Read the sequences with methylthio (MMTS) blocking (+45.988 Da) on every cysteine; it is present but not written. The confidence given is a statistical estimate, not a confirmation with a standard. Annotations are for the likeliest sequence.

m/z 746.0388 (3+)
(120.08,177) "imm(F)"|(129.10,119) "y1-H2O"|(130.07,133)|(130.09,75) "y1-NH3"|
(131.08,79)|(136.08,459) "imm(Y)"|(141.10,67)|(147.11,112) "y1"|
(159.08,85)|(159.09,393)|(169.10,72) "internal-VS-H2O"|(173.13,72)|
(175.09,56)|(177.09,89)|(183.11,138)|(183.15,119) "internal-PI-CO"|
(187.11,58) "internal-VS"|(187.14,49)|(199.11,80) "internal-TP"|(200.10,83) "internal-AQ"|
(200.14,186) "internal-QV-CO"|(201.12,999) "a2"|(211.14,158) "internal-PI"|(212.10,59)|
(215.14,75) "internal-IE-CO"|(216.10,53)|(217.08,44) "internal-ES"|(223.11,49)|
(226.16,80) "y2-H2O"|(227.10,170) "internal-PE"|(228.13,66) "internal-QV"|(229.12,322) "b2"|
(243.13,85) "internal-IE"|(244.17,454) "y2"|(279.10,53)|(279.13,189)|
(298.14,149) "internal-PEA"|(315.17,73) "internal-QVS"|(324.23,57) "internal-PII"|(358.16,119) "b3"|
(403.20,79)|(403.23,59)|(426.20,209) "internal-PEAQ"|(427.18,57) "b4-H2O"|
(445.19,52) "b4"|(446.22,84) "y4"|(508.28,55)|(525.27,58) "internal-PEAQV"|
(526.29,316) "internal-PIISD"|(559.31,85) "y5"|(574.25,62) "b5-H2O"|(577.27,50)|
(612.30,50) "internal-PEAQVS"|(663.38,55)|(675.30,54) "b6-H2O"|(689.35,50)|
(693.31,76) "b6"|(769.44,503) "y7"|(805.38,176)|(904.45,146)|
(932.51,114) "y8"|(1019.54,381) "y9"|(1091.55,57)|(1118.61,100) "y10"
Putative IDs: {"DIESFTPEAQVSYPIISDPK": "very high, 99%"}
Modifications: none
Calculated mass: 2235.0947 Da
Precursor mass error: -0.1 ppm
From protein: Peroxiredoxin (AXG93_903s1190, A0A176VZA8)
Protein's organism: Marchantia polymorpha
Observed mass: 2235.095 Da
Order taken from the database: D1-I2, F5-T6, P7-Q10, P14-I15, S17-D18

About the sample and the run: Sample origin: Marchantia polymorpha. Proteolytic enzyme: trypsin. Spectra were acquired by HCD fragmentation; the instrument was Orbitrap Exploris 480.